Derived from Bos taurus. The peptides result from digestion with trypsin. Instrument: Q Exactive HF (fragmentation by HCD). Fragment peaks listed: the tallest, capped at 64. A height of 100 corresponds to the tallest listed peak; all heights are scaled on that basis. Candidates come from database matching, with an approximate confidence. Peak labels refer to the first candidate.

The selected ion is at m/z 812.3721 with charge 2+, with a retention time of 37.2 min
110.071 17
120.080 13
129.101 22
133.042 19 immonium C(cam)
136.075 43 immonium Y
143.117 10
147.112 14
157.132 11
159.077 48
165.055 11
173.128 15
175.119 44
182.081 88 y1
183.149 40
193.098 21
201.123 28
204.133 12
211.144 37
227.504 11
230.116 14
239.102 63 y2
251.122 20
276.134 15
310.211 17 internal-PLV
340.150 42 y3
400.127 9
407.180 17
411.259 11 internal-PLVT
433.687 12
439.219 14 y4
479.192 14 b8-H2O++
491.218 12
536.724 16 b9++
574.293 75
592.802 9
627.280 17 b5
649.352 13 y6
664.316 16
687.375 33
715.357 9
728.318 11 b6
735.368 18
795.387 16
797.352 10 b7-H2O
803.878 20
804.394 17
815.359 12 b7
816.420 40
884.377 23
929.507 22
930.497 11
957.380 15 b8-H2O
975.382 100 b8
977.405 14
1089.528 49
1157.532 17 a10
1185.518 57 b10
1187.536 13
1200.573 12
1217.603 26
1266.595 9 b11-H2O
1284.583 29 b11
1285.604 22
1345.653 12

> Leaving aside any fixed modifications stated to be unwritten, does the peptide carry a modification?
Yes, it carries carbamidomethylation on C8.

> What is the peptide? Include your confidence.
KYDGYTSC[Carbamidomethyl]PLVTGY
Confidence: 99%